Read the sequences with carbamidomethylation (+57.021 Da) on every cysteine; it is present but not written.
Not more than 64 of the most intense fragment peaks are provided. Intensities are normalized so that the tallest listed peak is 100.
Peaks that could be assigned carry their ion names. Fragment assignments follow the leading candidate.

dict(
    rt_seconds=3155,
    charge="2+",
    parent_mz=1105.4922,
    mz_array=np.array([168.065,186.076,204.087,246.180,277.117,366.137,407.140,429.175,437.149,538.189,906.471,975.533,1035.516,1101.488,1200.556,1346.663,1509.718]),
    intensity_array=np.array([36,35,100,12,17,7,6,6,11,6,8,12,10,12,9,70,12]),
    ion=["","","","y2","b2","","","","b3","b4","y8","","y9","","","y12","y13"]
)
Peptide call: FECTYYPVDEGKCTVDVK
Conf.: fairly high, 90%
Theoretical neutral mass: 2208.9708 Da
Error: -0.4 ppm
Bonds covered: 8 of 17
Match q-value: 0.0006
Source protein: Uncharacterized protein (DPMN_118122, A0A9D4JN80)
Protein positions: 2736-2753
Protein's organism: Dreissena polymorpha
Precursor neutral mass: 2208.970 Da
Stretches of unproven order: F1-E2, P7-D9, G11-D16, V17-K18

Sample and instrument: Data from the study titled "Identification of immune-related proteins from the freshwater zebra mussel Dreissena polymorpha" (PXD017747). In terms of species, the sample is from Dreissena polymorpha. The protease used was trypsin. Which instrument? Q Exactive HF.